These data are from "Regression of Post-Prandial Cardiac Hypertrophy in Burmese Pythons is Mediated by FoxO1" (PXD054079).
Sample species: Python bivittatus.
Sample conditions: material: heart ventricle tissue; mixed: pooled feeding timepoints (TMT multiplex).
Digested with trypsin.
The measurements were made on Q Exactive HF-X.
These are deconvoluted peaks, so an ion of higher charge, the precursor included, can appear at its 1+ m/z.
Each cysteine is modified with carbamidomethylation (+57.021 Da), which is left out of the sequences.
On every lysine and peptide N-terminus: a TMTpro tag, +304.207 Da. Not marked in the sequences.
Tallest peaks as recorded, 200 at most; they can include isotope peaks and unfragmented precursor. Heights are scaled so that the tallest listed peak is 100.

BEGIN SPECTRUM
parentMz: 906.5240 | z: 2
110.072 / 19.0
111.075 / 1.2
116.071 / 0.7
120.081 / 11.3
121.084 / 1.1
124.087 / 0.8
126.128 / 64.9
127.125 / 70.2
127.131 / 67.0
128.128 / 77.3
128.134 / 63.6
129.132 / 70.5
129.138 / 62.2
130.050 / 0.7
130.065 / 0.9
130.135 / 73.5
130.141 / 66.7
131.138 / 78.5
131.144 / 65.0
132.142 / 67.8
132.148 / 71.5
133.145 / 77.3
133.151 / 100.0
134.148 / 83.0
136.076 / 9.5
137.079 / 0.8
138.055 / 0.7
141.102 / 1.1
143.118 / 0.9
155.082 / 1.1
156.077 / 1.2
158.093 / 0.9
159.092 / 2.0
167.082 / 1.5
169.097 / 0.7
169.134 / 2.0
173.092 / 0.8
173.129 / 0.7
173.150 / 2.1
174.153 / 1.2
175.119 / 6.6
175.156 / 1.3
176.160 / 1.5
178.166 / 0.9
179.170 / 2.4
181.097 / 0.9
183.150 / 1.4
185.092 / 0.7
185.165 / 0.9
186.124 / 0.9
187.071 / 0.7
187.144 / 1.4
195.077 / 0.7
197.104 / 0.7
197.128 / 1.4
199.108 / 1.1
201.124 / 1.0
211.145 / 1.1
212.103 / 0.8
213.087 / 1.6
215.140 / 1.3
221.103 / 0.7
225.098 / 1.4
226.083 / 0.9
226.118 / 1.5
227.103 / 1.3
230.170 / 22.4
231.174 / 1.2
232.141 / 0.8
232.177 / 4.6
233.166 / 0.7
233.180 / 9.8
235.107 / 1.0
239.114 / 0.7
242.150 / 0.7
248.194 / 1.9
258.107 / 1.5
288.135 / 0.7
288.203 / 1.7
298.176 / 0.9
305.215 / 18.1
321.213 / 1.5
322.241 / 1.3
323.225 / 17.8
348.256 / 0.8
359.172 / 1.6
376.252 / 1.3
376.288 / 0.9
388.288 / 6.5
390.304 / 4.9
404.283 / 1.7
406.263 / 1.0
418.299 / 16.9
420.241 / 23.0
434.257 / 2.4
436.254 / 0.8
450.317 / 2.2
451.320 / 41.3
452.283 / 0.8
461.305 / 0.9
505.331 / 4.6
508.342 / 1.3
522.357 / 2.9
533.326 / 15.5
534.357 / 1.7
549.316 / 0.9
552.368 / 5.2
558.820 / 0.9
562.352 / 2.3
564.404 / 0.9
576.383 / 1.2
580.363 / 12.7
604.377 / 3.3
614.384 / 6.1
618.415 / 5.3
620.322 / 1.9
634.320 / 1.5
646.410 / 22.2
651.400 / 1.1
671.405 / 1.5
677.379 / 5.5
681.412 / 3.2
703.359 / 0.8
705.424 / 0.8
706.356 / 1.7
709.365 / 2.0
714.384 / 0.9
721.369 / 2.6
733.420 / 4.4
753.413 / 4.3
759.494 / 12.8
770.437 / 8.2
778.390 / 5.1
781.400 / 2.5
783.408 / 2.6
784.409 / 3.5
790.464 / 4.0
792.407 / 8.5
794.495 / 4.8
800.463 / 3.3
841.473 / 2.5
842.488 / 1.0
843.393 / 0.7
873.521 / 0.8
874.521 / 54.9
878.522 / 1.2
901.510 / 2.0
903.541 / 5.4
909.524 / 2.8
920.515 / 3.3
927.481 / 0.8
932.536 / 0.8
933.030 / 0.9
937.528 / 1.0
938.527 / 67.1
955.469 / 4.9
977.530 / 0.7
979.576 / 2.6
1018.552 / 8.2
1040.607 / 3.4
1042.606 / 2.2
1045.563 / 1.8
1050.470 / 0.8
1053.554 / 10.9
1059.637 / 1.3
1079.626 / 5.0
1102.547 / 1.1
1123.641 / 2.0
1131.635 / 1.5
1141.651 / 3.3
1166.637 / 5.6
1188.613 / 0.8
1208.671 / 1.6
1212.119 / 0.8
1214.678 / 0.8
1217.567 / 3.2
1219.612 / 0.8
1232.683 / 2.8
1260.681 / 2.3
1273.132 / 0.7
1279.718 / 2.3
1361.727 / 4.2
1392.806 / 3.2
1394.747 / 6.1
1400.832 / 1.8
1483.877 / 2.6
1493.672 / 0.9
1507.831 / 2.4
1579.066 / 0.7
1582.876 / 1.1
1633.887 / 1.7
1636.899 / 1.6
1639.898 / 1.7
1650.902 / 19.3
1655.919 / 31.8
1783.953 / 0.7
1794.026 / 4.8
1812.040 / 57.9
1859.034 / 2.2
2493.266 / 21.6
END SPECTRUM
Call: IWEGIDIETK
Posterior probability: 0.99
Calculated mass: 1811.0326 Da
Explained intensity: 68%
Bond coverage: 8 of 9
Organism: Python bivittatus
Measured neutral mass: 1811.033 Da
Order not fixed by the main ion series: G4-I5
Peak assignments:
- 126.128: reporter
- 127.125: reporter
- 127.131: reporter
- 128.128: reporter
- 128.134: reporter
- 129.132: reporter
- 129.138: reporter
- 130.135: reporter
- 130.141: reporter
- 131.138: reporter
- 131.144: reporter
- 132.142: reporter
- 132.148: reporter
- 133.145: reporter
- 133.151: reporter
- 134.148: reporter
- 159.092: immonium W
- 305.215: cleaved tag
- 390.304: a1
- 418.299: b1
- 451.320: y1
- 534.357: y2-H2O
- 552.368: y2
- 576.383: a2
- 604.377: b2
- 681.412: y3
- 705.424: a3
- 733.420: b3
- 794.495: y4
- 909.524: y5
- 1018.552: b6
- 1079.626: y7
- 1131.635: b7
- 1208.671: y8
- 1232.683: a8
- 1260.681: b8
- 1361.727: b9
- 1394.747: y9
- 1812.040: prec